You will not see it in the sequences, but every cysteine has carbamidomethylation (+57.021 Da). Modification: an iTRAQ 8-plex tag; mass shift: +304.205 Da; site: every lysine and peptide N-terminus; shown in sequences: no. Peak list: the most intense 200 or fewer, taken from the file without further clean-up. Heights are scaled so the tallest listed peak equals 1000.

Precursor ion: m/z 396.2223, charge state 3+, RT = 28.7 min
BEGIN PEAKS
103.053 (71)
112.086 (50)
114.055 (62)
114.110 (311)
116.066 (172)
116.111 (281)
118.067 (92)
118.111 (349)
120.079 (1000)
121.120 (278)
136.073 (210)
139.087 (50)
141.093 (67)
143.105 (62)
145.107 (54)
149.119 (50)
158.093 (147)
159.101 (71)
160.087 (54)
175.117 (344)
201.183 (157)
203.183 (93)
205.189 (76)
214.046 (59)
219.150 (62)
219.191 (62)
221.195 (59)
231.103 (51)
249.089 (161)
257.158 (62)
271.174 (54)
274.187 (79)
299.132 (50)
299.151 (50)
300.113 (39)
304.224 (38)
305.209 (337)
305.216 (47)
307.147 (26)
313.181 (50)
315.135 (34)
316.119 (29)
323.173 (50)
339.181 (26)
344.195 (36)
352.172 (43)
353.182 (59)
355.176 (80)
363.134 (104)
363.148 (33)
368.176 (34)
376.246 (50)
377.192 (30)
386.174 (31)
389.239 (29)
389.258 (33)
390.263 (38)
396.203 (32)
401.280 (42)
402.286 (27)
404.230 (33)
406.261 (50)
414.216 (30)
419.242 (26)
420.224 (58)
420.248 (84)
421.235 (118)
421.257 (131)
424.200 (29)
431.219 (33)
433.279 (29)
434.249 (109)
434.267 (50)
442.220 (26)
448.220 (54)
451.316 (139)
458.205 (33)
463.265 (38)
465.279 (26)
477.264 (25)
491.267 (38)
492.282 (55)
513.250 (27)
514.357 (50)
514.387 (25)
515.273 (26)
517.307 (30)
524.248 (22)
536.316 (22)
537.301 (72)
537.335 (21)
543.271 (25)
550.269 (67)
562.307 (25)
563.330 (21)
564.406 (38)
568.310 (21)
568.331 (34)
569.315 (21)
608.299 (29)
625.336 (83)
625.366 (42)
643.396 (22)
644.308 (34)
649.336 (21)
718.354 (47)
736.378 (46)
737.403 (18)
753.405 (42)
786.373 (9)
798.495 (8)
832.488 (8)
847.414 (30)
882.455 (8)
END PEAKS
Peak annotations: 175.117 = y1 +R | 274.187 = y2 +V | 421.257 = y3 +F | 568.331 = y4 +F | 625.336 = y5 +G | 313.181 = y5++ | 753.405 = y6 +Q | 434.249 = b1 +E | 562.307 = b2 +Q | 158.093 = y1-NH3 | 257.158 = y2-NH3 | 404.230 = y3-NH3 | 736.378 = y6-NH3 | 406.261 = a1 | 112.086 = imm. R-NH3 | 114.110 = reporter | 116.111 = reporter | 118.111 = reporter | 121.120 = reporter
Proposed peptides:
  EQGFFVR (99%)
Mods: only the fixed ones
Chemical formula: C48[13C]7H83N14[15N]O14
Calculated mass: 1185.6449 Da
Mass error: +0.1 ppm
Backbone bonds with an ion: 6 of 6
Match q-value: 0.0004
Protein: Glycoside hydrolase family 31 N-terminal domain-containing protein (GANC, A0ABI7YS04)
Observed mass: 1185.645 Da

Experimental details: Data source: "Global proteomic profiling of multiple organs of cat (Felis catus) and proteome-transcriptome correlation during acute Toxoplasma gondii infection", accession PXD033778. Biological source: Felis catus. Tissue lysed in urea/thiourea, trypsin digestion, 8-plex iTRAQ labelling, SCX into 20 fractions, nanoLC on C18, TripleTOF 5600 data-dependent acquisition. Conditions of this sample: time: 7 days post-infection. Proteins were subjected to digestion with trypsin. Instrument = TripleTOF 5600.